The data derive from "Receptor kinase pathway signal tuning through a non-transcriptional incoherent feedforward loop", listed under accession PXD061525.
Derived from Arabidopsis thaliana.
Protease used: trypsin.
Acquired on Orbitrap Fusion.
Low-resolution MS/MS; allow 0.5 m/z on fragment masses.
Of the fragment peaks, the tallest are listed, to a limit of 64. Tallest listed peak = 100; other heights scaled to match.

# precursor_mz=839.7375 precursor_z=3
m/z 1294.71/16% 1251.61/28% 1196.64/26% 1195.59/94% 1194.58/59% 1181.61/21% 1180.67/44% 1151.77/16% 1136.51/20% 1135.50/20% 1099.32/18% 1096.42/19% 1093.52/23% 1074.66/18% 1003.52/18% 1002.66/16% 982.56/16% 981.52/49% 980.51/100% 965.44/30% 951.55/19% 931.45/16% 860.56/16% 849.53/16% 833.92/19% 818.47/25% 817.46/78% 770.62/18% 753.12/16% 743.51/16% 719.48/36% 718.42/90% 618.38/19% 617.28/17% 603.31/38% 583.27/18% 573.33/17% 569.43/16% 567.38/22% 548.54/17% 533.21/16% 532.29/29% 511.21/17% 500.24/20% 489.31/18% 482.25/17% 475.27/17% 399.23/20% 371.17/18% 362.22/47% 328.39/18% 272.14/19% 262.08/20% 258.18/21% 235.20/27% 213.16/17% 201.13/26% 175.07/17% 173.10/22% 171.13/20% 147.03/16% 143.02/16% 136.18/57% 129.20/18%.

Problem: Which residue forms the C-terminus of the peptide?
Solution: Lysine, K.

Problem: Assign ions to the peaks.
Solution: 147.03 = y1 +K, 362.22 = y3 +SQ, 475.27 = y4 +L, 532.29 = y5 +G, 603.31 = y6 +A, 718.42 = y7 +D, 817.46 = y8 +V, 980.51 = y9 +Y, 1093.52 = y10 +I, 1180.67 = y11 +S, 1251.61 = y12 +A, 171.13 = b2 +VA, 569.43 = b5 +PDW, 1135.50 = b10, 258.18 = y2-17, 1003.52 = b9-18, 833.92 = p-18^3, 136.18 = imm. Y, 719.48 = y7 13C, 818.47 = y8 13C, 981.52 = y9 13C, 1181.61 = y11 13C

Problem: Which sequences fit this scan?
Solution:
- VAPDWTTYSNMASIYVDAGLSQK (99%)

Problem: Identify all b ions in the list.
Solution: b2, b5 and b10.

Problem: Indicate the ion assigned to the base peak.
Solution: m/z 980.51 corresponds to y9, i.e. the last 9 residues (YVDAGLSQK), charge 1+.

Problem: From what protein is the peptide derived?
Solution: Large ribosomal subunit protein mL101 (rPPR4) (At1g60770, O22714), residues 225 to 247; it is shared, with other genes numbering 4.